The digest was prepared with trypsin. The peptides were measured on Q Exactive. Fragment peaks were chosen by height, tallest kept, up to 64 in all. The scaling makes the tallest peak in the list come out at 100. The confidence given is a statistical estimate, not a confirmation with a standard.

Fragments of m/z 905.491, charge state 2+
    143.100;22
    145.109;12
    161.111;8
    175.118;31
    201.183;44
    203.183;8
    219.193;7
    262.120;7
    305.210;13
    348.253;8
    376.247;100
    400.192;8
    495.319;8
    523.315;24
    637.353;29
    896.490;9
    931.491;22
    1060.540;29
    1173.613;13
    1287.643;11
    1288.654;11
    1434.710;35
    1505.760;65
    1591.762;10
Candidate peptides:
#1 [iTRAQ8plex]-AFNIESLSNIQNR: 0.99
Formula: C71[13C]7H128N23[15N]O25 | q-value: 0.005 | Protein match: Activating signal cointegrator 1 complex subunit 3 (RIG-I, F8QPI3) | Protein positions: 501-513 | Stretches of unproven order: S6-N12
Peak annotations: 175.12 is y(1), 305.21 is cleaved tag, 348.25 is a(1), 376.25 is b(1), 400.19 is y(3)-NH3, 495.32 is a(2), 523.32 is b(2), 637.35 is b(3), 896.49 is parent-H2O++, 931.49 is y(8), 1060.54 is y(9), 1173.61 is y(10), 1287.64 is y(11), 1288.65 is y(11) isotope, 1434.71 is y(12)